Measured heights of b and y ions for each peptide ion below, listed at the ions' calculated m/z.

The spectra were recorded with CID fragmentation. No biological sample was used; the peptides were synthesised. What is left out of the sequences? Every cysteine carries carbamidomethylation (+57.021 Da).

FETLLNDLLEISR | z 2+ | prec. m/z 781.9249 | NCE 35
262.151	131	y2
277.118	80	b2
375.235	230	y3
378.166	112	b3
423.240	8	y7 2+
480.261	70	y8 2+
491.250	68	b4
504.278	559	y4
593.346	95	y10 2+
604.334	247	b5
617.362	562	y5
643.869	239	y11 2+
708.391	47	y12 2+
718.377	129	b6
730.446	204	y6
833.404	93	b7
845.473	283	y7
946.488	190	b8
959.516	999	y8
1059.572	190	b9
1072.600	663	y9
1185.684	121	y10
1188.615	99	b10
1286.731	243	y11
1301.699	142	b11
1388.731	59	b12

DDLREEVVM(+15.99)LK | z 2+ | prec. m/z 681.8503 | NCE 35
231.061	1	b2
260.197	17	y2
303.188	1	y5 2+
315.148	1	b5 2+
344.145	1	b3
367.709	1	y6 2+
379.669	1	b6 2+
407.232	26	y3
429.204	3	b7 2+
478.738	6	b8 2+
500.246	4	b4
506.301	18	y4
510.281	6	y8 2+
552.255	12	b9 2+
566.823	999	y9 2+
605.369	24	y5
608.798	5	b10 2+
624.337	94	y10 2+
629.289	9	b5
734.412	6	y6
758.332	23	b6
857.400	33	b7
863.454	10	y7
956.468	51	b8
1019.555	2	y8
1103.504	45	b9
1132.639	1	y9
1216.588	27	b10

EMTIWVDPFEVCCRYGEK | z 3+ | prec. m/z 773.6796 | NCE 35
261.090	72	b2
276.155	13	y2
333.177	6	y3
362.138	80	b3
475.222	117	b4
496.240	29	y4
536.239	40	y8 2+
600.760	50	y9 2+
652.341	32	y5
661.301	184	b5
674.295	42	y10 2+
722.821	999	y11 2+
760.370	154	b6
812.372	54	y6
875.397	43	b7
912.399	61	b14 2+
972.403	96	y7
972.450	96	b8
979.450	828	y15 2+
993.931	33	b15 2+
1022.442	30	b16 2+
1071.471	81	y8
1086.963	61	b17 2+
1119.518	35	b9
1200.514	18	y9
1248.561	8	b10
1347.582	6	y10
1347.629	6	b11
1444.635	9	y11

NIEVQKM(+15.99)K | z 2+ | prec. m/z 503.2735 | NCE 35
147.113	9	y1
228.134	317	b2
294.148	120	y2
325.189	9	y5 2+
357.177	251	b3
389.710	291	y6 2+
422.243	92	y3
430.221	13	b7 2+
446.252	251	y7 2+
456.245	85	b4
550.302	181	y4
584.304	44	b5
649.370	396	y5
712.399	38	b6
778.413	999	y6
859.434	72	b7
891.497	8	y7

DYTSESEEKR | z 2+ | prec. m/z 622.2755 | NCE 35
175.119	13	y1
279.098	159	b2
303.214	347	y2
324.669	13	y5 2+
380.145	149	b3
389.190	20	y6 2+
432.707	265	y7 2+
467.177	15	b4
483.230	839	y8 2+
535.220	2	b9 2+
561.299	134	y4
564.762	999	y9 2+
596.220	44	b5
648.331	540	y5
683.252	22	b6
777.374	304	y6
812.294	26	b7
864.406	633	y7
941.337	100	b8
965.453	414	y8
1069.432	11	b9
1128.517	2	y9

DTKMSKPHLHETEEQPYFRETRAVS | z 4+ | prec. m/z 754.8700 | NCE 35
217.082	6	b2
231.120	5	b6 3+
263.471	4	b7 3+
267.156	7	y5 2+
273.487	2	y7 3+
276.155	3	y3
282.128	7	b5 2+
309.157	8	b8 3+
345.177	20	b3
346.176	2	b6 2+
346.852	6	b9 3+
392.538	4	b10 3+
409.216	3	y10 3+
409.728	3	y7 2+
432.257	14	y4
435.552	3	b11 3+
463.232	9	b8 2+
469.235	7	b12 3+
476.217	73	b4
483.262	7	y8 2+
512.249	9	b13 3+
519.774	24	b9 2+
533.304	84	y5
555.263	18	b14 3+
563.249	48	b5
571.613	23	y14 3+
588.303	55	b10 2+
613.320	24	y10 2+
630.300	19	b16 3+
652.824	90	b11 2+
662.347	32	y6
677.349	128	y11 2+
684.655	80	b17 3+
691.344	69	b6
698.008	259	y17 3+
703.348	85	b12 2+
741.870	115	y12 2+
743.694	139	y18 3+
785.711	19	b19 3+
788.397	16	b7
806.392	73	y13 2+
818.744	101	y20 3+
828.725	56	b20 3+
832.391	87	b14 2+
847.754	587	y21 3+
856.916	403	y14 2+
862.408	30	b21 3+
891.434	999	y22 3+
896.420	25	b15 2+
914.442	25	b22 3+
921.437	355	y15 2+
925.456	54	b8
934.133	65	y23 3+
944.947	20	b16 2+
965.516	17	y8
967.815	26	y24 3+
989.966	361	y16 2+
1026.478	13	b17 2+
1038.540	62	b9
1046.508	134	y17 2+
1115.038	37	y18 2+
1128.580	3	y9
1163.564	135	y19 2+
1175.599	6	b10
1225.632	4	y10
1227.612	7	y20 2+
1242.584	1	b20 2+
1304.642	3	b11
1336.648	5	y22 2+
1353.691	3	y11
1405.689	1	b12
1482.734	2	y12
1611.776	1	y13
1712.824	1	y14

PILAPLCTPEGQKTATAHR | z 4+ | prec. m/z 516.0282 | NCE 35
175.119	6	y1
211.144	32	b2
219.454	3	y6 3+
242.635	21	y4 2+
262.152	4	y7 3+
278.154	3	y5 2+
312.178	71	y2
324.228	19	b3
328.677	12	y6 2+
383.215	87	y3
395.265	84	b4
399.211	358	y11 3+
432.893	126	y12 3+
484.263	201	y4
485.265	74	y9 2+
486.237	138	y13 3+
492.318	90	b5
523.932	3	y14 3+
549.786	43	y10 2+
555.300	21	y5
556.283	163	y15 3+
598.313	999	y11 2+
605.402	127	b6
617.656	79	y17 3+
629.665	15	b18 3+
648.836	447	y12 2+
655.351	25	y18 3+
656.347	9	y6
703.379	16	b13 2+
728.852	216	y13 2+
765.433	59	b7
784.442	3	y7
785.394	6	y14 2+
833.920	8	y15 2+
866.480	55	b8
869.439	3	y16 2+
969.522	1	y9
1098.565	1	y10
1277.656	1	b12

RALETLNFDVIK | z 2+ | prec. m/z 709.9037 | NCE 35
228.146	6	b2
260.197	133	y2
341.230	35	b3
359.265	225	y3
368.205	1	y6 2+
399.727	13	b7 2+
470.272	145	b4
473.261	59	b8 2+
474.292	56	y4
475.271	11	y8 2+
530.775	67	b9 2+
571.320	121	b5
580.309	67	b10 2+
621.361	50	y5
636.851	6	b11 2+
684.404	166	b6
735.404	52	y6
798.447	243	b7
848.488	23	y7
945.515	96	b8
949.535	91	y8
1060.542	999	b9
1078.578	16	y9
1159.611	839	b10
1191.662	10	y10
1262.699	40	y11
1272.695	521	b11

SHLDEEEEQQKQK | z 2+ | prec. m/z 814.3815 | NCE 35
275.171	121	y2
338.182	356	b3
356.151	13	b6 2+
394.717	11	y6 2+
403.266	152	y3
453.209	405	b4
459.238	18	y7 2+
531.325	162	y4
582.252	347	b5
588.281	63	y9 2+
645.794	20	y10 2+
659.383	381	y5
677.299	52	b11 2+
702.336	583	y11 2+
711.294	389	b6
741.329	557	b12 2+
770.866	158	y12 2+
788.426	738	y6
840.337	344	b7
917.469	498	y7
969.380	506	b8
1046.511	494	y8
1097.438	318	b9
1175.554	582	y9
1225.497	455	b10
1290.581	999	y10
1353.592	440	b11
1403.665	784	y11
1481.650	46	b12

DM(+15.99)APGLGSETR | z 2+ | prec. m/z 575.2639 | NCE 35
175.119	4	y1
263.070	278	b2
276.167	33	y2
331.677	2	y6 2+
334.107	316	b3
360.188	1	y7 2+
405.209	21	y3
408.714	74	y8 2+
431.159	6	b4
444.233	118	y9 2+
488.181	14	b5
492.241	38	y4
517.750	18	y10 2+
549.263	256	y5
601.265	131	b6
658.286	28	b7
662.347	25	y6
719.368	44	y7
745.319	13	b8
816.421	999	y8
874.361	20	b9
887.458	280	y9
975.409	13	b10

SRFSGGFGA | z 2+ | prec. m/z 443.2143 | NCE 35
147.076	273	y2
244.140	59	b2
268.135	1	b5 2+
294.145	146	y3
351.166	60	y4
370.180	69	b7 2+
391.209	48	b3
398.690	999	b8 2+
408.188	103	y5
478.241	107	b4
495.220	42	y6
535.262	67	b5
592.284	196	b6
642.288	105	y7
739.352	989	b7
796.374	151	b8
798.389	2	y8

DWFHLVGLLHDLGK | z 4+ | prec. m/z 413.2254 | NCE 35
147.113	1	y1
159.113	1	y3 2+
190.440	1	y5 3+
204.134	1	y2
228.134	1	y6 3+
265.829	1	y7 3+
285.156	32	y5 2+
293.624	2	b4 2+
302.114	80	b2
317.218	11	y3
317.859	3	y9 3+
341.698	7	y6 2+
350.166	5	b5 2+
355.554	9	y10 3+
398.240	12	y7 2+
399.700	9	b6 2+
401.240	37	y11 3+
406.885	1	b10 3+
426.751	68	y8 2+
432.245	7	y4
445.228	5	b11 3+
450.263	999	y12 3+
476.285	16	y9 2+
482.922	1	b12 3+
484.753	2	b8 2+
501.930	19	b13 3+
512.289	29	y13 3+
532.827	40	y10 2+
541.295	1	b9 2+
569.304	7	y5
586.241	5	b4
601.356	8	y11 2+
609.825	1	b10 2+
667.338	2	b11 2+
674.890	1	y12 2+
682.388	3	y6
699.325	3	b5
723.880	1	b12 2+
752.391	1	b13 2+
795.472	1	y7
798.393	1	b6
852.494	1	y8
855.415	1	b7
951.562	1	y9
968.499	1	b8
1064.646	1	y10

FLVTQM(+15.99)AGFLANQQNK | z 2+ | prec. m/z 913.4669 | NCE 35
261.156	44	y2
261.160	44	b2
360.228	49	b3
389.214	70	y3
461.276	46	b4
510.267	2	y9 2+
517.273	118	y4
545.786	4	y10 2+
589.334	80	b5
619.303	54	y11 2+
631.316	782	y5
683.333	87	y12 2+
702.353	999	y6
733.856	715	y13 2+
736.370	133	b6
783.391	502	y14 2+
807.407	260	b7
815.437	732	y7
839.933	40	y15 2+
864.428	167	b8
962.505	310	y8
1011.497	340	b9
1019.527	828	y9
1090.564	610	y10
1124.581	455	b10
1195.618	500	b11
1237.599	549	y11
1309.661	146	b12
1365.658	180	y12
1437.719	130	b13
1466.706	240	y13
1565.774	122	y14
1565.778	122	b14
1679.821	70	b15